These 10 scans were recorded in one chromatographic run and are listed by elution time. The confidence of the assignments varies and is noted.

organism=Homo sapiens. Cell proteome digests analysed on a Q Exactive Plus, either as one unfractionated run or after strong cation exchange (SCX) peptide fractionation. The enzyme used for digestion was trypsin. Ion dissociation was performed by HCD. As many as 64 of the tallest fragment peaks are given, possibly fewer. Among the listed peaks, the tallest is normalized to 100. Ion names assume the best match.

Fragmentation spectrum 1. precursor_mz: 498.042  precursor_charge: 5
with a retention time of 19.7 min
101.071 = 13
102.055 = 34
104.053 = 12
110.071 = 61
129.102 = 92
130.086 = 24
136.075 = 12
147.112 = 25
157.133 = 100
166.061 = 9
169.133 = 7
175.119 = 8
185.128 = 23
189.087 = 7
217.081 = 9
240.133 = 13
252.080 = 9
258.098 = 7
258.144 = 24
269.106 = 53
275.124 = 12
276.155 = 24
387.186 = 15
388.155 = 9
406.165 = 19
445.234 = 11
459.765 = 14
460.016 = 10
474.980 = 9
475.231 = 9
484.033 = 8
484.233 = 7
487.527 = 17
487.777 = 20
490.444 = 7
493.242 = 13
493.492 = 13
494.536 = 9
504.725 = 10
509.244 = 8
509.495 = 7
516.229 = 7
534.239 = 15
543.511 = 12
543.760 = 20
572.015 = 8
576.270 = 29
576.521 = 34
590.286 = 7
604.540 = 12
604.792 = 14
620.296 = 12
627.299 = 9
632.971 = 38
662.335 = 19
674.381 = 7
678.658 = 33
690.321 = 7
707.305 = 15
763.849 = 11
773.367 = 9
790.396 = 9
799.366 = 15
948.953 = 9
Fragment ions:
101.071  immonium Q
102.055  immonium E
104.053  immonium M
110.071  immonium H
129.102  y_1-H2O
130.086  y_1-NH3
147.112  y_1
157.133  a_2
185.128  b_2
258.144  y_2-H2O
269.106  internal-MH
275.124  internal-HH
276.155  y_2
387.186  y_3-H2O
406.165  internal-MHH
445.234  y_7 2+
516.229  y_4-H2O
534.239  y_4
590.286  b_5
620.296  b_11 2+
632.971  y_17 3+
662.335  y_5
678.658  y_18 3+
690.321  b_13-H2O 2+
773.367  y_6-NH3
790.396  y_6
799.366  b_15 2+
948.953  y_17 2+
ID: ALMHHPDRHSGASAEVQKEEEK
Estimated probability: 90%
Organism: Homo sapiens; Precursor neutral mass: 2485.174 Da

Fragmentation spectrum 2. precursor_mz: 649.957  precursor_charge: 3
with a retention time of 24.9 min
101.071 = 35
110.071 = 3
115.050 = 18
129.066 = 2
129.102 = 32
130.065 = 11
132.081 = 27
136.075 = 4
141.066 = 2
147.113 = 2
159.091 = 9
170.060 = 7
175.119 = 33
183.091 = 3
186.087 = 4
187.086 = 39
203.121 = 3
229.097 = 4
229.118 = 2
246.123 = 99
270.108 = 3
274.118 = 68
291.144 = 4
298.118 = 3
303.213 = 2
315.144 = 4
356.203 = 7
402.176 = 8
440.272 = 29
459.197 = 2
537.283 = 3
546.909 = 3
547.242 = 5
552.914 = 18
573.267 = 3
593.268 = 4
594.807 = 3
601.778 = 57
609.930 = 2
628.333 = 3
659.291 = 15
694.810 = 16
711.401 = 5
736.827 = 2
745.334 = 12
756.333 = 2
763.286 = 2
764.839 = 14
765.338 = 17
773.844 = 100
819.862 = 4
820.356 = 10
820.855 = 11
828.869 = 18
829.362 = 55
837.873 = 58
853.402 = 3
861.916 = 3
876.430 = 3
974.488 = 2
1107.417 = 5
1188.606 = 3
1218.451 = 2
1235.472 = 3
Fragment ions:
101.071  immonium Q
110.071  immonium H
115.050  internal-GG
159.091  immonium W
175.119  y_1
186.087  internal-QG
246.123  a_2
274.118  b_2
303.213  y_2
315.144  internal-WQ
356.203  y_5 2+
402.176  b_3
440.272  y_3
459.197  b_4
537.283  y_4-H2O
573.267  y_9 2+
593.268  y_10-NH3 2+
601.778  y_10 2+
659.291  y_11 2+
694.810  y_12 2+
711.401  y_5
736.827  y_13-NH3 2+
745.334  y_13 2+
764.839  y_14-H2O 2+
765.338  y_14-NH3 2+
773.844  y_14 2+
828.869  y_15-H2O 2+
829.362  y_15-NH3 2+
837.873  y_15 2+
ID: SWQGTADGGMMDRDHKR
Estimated probability: 99%
Organism: Homo sapiens; Precursor neutral mass: 1946.849 Da

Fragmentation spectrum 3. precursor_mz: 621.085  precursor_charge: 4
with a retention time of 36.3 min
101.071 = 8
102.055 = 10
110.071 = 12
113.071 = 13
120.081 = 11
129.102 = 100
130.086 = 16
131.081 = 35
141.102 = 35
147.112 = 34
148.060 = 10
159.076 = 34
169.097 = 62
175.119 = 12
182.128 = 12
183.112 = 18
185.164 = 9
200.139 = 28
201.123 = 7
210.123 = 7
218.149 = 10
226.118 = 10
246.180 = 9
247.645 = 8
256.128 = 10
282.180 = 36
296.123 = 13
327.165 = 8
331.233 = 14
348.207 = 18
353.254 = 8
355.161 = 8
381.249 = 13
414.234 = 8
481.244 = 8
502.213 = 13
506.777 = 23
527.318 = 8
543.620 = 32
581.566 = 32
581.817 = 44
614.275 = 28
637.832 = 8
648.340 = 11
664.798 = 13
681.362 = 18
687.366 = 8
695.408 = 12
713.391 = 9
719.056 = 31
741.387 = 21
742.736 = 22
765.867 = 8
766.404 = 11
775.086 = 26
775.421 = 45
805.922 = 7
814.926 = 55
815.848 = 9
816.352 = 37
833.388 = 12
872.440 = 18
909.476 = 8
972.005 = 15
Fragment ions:
102.055  immonium E
129.102  y_1-H2O
130.086  y_1-NH3
131.081  a_2
147.112  y_1
159.076  b_2
200.139  y_2-H2O
201.123  y_2-NH3
218.149  y_2
256.128  b_3
282.180  internal-PAL
327.165  b_4
331.233  y_3
381.249  internal-PALV
414.234  internal-VAKD
481.244  y_8 2+
543.620  y_15 3+
581.566  y_22 4+
581.817  y_22 4+ isotope
637.832  y_11 2+
648.340  y_18 3+
681.362  y_19 3+
687.366  y_12 2+
719.056  y_20 3+
742.736  y_21 3+
766.404  y_14 2+
775.086  y_22 3+
775.421  y_22 3+ isotope
805.922  y_15-H2O 2+
814.926  y_15 2+
833.388  y_7
872.440  y_16 2+
972.005  y_18 2+
ID: ASPALVAKDPGTVANKKEEEDLAK
Estimated probability: 99%
Organism: Homo sapiens; Precursor neutral mass: 2480.311 Da

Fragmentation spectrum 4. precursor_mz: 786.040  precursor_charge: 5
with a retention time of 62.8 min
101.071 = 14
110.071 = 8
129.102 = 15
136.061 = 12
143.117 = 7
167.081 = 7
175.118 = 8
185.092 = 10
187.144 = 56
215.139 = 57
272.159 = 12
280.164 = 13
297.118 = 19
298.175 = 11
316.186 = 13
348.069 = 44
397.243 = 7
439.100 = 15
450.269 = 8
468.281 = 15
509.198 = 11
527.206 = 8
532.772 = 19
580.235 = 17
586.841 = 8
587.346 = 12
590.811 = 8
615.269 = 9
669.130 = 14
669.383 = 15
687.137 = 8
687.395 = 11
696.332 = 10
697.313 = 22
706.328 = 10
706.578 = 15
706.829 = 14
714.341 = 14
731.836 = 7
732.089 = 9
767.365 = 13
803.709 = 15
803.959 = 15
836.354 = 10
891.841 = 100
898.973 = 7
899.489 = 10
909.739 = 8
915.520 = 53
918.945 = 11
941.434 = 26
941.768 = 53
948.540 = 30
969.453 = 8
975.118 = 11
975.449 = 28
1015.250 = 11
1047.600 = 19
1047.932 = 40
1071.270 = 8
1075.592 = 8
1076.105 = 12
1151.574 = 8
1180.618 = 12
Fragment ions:
101.071  a_1
175.118  y_1
272.159  internal-TAV
280.164  internal-PSL-H2O
297.118  b_3-NH3
298.175  internal-PSL
397.243  internal-PSLV
468.281  internal-PSLVA
527.206  b_5-NH3
615.269  b_6
696.332  b_7-H2O
697.313  b_7-NH3
714.341  b_7
767.365  b_8-H2O
891.841  y_25 3+
898.973  y_17 2+
915.520  y_26 3+
948.540  b_29 3+
969.453  b_10
1015.250  y_29 3+
1047.600  y_30 3+
1047.932  y_30 3+ isotope
1071.270  y_31 3+
1075.592  y_20 2+
ID: QGQETAVAPSLVAPALNKPKKPLTSSSAAPQRPISTQR picked at isotope +1
Estimated probability: 90%
Organism: Homo sapiens; Precursor neutral mass: 3925.164 Da (M+1 peak)

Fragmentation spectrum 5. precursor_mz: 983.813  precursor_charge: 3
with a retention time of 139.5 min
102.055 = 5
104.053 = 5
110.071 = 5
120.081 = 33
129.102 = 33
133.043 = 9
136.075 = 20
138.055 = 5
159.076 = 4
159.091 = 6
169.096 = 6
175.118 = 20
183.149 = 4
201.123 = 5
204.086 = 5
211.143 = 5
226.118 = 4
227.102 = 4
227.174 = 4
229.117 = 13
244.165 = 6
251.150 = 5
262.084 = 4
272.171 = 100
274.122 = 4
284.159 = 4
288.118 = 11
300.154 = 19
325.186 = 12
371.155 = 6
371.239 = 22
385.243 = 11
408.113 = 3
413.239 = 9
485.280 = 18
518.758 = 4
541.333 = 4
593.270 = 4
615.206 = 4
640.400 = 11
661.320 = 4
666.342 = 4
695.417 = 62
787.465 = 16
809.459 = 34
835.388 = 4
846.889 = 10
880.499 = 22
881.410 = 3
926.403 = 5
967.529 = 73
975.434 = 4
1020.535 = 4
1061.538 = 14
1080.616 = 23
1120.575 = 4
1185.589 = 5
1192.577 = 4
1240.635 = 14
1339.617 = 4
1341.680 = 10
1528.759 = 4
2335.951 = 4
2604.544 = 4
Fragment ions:
102.055  immonium E
104.053  immonium M
120.081  immonium F
133.043  immonium C(cam)
159.076  internal-TG
175.118  y_1
183.149  internal-PL-CO
201.123  a_2
211.143  internal-PL
229.117  b_2
262.084  internal-TC(cam)
272.171  y_2
274.122  internal-C(cam)I
288.118  internal-ETG
300.154  b_3
325.186  internal-NPL
371.239  y_3
385.243  a_4
413.239  b_4
485.280  y_4
541.333  b_5
640.400  b_6
661.320  b_11 2+
695.417  y_6
787.465  b_7
809.459  y_7
846.889  b_15-NH3 2+
880.499  y_8
926.403  b_16-H2O 2+
967.529  y_9
1061.538  b_9
1080.616  y_10
1192.577  b_10
1240.635  y_11
1339.617  b_24 2+
1341.680  y_12
ID: LDAIKVFC(cam)NMETGETC(cam)ISANPLNVPR
Estimated probability: 99%
Organism: Homo sapiens; Precursor neutral mass: 2948.417 Da

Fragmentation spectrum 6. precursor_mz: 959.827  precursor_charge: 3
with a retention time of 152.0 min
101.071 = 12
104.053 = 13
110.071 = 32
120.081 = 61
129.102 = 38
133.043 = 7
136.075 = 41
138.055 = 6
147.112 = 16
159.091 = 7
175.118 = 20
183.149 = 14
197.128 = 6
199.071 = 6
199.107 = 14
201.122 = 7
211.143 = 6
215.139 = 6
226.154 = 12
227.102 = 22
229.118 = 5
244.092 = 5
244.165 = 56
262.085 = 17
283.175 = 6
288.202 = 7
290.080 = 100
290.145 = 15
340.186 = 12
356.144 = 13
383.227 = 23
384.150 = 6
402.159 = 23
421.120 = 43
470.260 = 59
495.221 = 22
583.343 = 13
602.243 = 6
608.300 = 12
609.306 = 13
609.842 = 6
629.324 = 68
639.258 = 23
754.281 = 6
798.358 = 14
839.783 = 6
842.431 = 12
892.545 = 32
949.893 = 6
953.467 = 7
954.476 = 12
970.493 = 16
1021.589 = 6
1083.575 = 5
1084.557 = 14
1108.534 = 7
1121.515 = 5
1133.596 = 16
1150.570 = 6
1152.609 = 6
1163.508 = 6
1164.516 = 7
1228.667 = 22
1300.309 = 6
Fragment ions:
101.071  immonium Q
104.053  immonium M
110.071  immonium H
120.081  immonium F
129.102  y_1-H2O
133.043  a_1
147.112  y_1
183.149  internal-IP-CO
197.128  internal-PV
199.107  internal-PE-CO
201.122  internal-LD-CO
211.143  internal-IP
226.154  y_2-H2O
227.102  internal-PE
229.118  internal-LD
244.165  y_2
262.085  a_2
290.080  b_2
340.186  internal-PEL
421.120  b_3
470.260  y_4
583.343  y_5
798.358  b_13 2+
892.545  y_8
1021.589  y_9
1228.667  y_21 2+
ID: C(cam)EMPELVQHKLDDIFEPVLIPEPK picked at isotope +1
Estimated probability: 90%
Organism: Homo sapiens; Precursor neutral mass: 2876.459 Da (M+1 peak)

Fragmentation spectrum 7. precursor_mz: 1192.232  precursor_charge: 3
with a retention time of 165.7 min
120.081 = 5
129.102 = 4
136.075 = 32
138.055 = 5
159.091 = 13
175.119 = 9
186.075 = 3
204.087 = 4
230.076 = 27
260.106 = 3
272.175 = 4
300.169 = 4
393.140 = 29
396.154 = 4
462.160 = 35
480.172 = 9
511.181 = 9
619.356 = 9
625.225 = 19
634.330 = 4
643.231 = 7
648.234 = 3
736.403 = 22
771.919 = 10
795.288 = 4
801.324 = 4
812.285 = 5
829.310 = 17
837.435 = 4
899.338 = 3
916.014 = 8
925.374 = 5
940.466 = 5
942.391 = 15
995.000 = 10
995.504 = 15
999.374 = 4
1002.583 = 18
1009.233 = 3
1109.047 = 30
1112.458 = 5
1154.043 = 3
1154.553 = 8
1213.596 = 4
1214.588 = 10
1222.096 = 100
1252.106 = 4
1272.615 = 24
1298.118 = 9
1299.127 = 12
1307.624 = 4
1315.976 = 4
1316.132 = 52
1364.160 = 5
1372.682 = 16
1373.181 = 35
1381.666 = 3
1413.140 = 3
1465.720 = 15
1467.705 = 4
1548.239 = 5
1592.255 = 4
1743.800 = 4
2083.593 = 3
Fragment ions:
136.075  immonium Y
159.091  immonium W
175.119  y_1
230.076  b_2
393.140  b_3
462.160  b_4-H2O
480.172  b_4
625.225  b_5-H2O
643.231  b_5
812.285  b_6-NH3
829.310  b_6
837.435  y_15-NH3 2+
925.374  b_7-NH3
942.391  b_7
1112.458  b_9-H2O
ID: NDYSYWLSTPALMPMNM(ox)APITGRALEPYISR
Estimated probability: 20%
Other possibilities: NDYSYWLSTPALM(ox)PMNMAPITGRALEPYISR (confidence 20%); NDYSYWLSTPALMPM(ox)NMAPITGRALEPYISR (confidence 15%)
Precursor neutral mass: 3573.674 Da

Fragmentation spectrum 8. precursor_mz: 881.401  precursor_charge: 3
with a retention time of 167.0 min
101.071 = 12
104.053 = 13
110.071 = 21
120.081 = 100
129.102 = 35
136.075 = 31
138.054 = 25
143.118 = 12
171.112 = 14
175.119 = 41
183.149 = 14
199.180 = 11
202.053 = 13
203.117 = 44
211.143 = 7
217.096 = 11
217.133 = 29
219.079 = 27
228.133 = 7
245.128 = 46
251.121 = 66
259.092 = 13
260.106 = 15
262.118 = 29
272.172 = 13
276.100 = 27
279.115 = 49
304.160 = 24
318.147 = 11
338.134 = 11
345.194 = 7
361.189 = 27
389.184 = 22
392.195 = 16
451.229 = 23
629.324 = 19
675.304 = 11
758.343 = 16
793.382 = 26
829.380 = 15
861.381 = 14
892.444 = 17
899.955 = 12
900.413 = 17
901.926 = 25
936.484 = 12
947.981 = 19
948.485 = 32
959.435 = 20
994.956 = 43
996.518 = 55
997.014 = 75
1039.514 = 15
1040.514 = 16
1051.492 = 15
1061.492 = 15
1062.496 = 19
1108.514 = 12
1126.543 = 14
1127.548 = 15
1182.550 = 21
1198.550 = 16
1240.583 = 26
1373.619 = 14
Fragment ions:
101.071  immonium Q
104.053  immonium M
110.071  immonium H
120.081  immonium F
175.119  y_1
251.121  a_2
262.118  internal-GGF
279.115  b_2
304.160  y_2
675.304  y_5
861.381  y_6
901.926  y_15 2+
959.435  y_16 2+
994.956  y_17 2+
1051.492  y_18 2+
1061.492  y_8
1062.496  y_8 isotope
1182.550  y_20 2+
1198.550  y_9
ID: FMFN(deam)IADGGFTELHSLWQNEER
Estimated probability: 85%
Other possibilities: FMFNIADGGFTELHSLWQNEER picked at isotope +1 (confidence 10%)
Organism: Homo sapiens; Precursor neutral mass: 2641.181 Da

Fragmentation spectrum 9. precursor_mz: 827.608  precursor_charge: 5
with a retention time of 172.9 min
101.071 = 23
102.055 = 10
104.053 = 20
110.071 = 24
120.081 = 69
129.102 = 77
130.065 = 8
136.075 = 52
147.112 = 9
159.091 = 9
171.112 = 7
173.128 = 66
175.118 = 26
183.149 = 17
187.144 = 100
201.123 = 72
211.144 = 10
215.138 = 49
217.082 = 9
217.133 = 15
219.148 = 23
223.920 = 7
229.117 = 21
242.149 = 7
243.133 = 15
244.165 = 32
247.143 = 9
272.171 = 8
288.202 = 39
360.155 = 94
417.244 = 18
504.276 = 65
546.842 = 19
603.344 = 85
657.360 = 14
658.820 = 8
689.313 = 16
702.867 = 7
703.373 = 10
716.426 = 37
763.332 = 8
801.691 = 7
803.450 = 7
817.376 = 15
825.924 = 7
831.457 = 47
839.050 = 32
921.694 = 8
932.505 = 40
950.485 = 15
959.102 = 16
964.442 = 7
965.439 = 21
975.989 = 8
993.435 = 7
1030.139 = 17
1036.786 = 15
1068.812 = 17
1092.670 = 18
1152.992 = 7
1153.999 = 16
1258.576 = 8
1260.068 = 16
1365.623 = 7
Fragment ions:
101.071  immonium Q
102.055  immonium E
104.053  immonium M
120.081  immonium F
136.075  immonium Y
159.091  immonium W
175.118  y_1
183.149  internal-LP-CO
187.144  a_2
201.123  internal-DL-CO
211.144  internal-LP
215.138  b_2
217.082  internal-TD
229.117  internal-DL
243.133  internal-EL
288.202  y_2
360.155  internal-PFD
417.244  y_3
504.276  y_4
603.344  y_5
689.313  internal-PFDLTD
702.867  y_12 2+
703.373  y_12 2+ isotope
716.426  y_6
831.457  y_7
932.505  y_8
1030.139  b_26 3+
1260.068  b_21 2+
ID: TLPADQKPEC(cam)RPYWEKDDASMPLPFDLTDIVSELR picked at isotope +1
Estimated probability: 90%
Organism: Homo sapiens; Precursor neutral mass: 4133.004 Da (M+1 peak)

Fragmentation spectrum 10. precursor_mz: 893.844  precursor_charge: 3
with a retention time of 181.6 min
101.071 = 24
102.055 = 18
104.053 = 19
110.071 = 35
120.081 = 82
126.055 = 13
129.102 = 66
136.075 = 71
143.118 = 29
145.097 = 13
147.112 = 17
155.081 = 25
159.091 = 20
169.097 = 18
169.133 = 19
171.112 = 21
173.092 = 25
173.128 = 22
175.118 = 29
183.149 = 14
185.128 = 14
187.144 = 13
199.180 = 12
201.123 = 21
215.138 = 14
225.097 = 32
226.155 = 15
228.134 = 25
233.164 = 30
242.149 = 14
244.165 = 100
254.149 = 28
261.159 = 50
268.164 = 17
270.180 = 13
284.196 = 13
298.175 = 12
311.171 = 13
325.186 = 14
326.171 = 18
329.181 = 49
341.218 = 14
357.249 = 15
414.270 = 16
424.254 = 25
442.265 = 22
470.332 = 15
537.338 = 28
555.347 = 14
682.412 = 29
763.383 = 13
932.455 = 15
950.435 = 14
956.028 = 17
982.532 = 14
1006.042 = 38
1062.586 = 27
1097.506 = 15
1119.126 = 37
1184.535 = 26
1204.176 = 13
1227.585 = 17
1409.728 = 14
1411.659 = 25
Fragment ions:
101.071  immonium Q
102.055  immonium E
129.102  y_1-H2O
145.097  a_2
147.112  y_1
155.081  b_2-H2O
159.091  immonium W
173.092  b_2
226.155  y_2-H2O
244.165  y_2
254.149  b_3-H2O
270.180  internal-VGI
284.196  internal-GIL
311.171  b_4-H2O
326.171  internal-PDL
329.181  b_4
357.249  y_3
414.270  a_5
424.254  b_5-H2O
442.265  b_5
470.332  y_4
537.338  b_6-H2O
555.347  b_6
682.412  y_6
982.532  y_8
1006.042  y_18 2+
1062.586  y_19 2+
1119.126  y_20 2+
1204.176  y_22 2+
1409.728  y_12
ID: ATVGILITTIASKGELQNWPDLLPK picked at isotope +1
Estimated probability: 90%
Organism: Homo sapiens; Precursor neutral mass: 2678.510 Da (M+1 peak)